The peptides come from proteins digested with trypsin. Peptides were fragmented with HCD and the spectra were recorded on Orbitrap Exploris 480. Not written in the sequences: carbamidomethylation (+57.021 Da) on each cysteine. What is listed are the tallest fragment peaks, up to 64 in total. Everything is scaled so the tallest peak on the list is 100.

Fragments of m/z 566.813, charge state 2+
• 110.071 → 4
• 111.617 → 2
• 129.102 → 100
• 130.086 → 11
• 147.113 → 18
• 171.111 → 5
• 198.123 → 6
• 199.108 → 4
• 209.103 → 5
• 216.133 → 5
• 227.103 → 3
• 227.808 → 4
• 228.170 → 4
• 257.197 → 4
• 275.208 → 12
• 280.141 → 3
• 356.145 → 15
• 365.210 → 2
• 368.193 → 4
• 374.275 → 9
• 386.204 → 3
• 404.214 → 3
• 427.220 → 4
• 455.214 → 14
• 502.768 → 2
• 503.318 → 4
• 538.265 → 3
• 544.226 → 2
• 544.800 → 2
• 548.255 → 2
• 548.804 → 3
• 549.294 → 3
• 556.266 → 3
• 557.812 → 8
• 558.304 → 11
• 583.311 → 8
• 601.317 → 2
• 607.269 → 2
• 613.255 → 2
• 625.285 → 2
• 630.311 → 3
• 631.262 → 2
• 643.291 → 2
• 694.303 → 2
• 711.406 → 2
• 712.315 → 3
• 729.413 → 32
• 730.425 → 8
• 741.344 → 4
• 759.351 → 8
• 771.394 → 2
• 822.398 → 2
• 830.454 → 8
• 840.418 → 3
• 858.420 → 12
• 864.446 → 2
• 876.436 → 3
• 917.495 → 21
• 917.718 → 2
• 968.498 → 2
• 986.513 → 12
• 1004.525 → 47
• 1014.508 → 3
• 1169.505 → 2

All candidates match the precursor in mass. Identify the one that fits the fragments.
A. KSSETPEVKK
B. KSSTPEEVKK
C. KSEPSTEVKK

Answer: B
Looking at matched b and y ions, we get 13 for A, 16 for B and 12 for C.

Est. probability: 0.99
Assigned peaks: {"y1-H2O": 129.10, "y1-NH3": 130.09, "y1": 147.11, "b2-H2O": 198.12, "b2-NH3": 199.11, "b2": 216.13, "int PE": 227.10, "int VK": 228.17, "y2-H2O": 257.20, "y2": 275.21, "int PEE": 356.15, "y6++": 365.21, "y3": 374.28, "b4-H2O": 386.20, "b4": 404.21, "int PEEV": 455.21, "y9++": 502.77, "y4": 503.32, "prec-H2O++": 557.81, "prec-NH3++": 558.30, "int PEEVK": 583.31, "b6": 630.31, "y6-H2O": 711.41, "y6": 729.41, "b7-H2O": 741.34, "b7": 759.35, "y7": 830.45, "b8": 858.42, "y8": 917.50, "b9-H2O": 968.50, "b9": 986.51, "y9": 1004.53}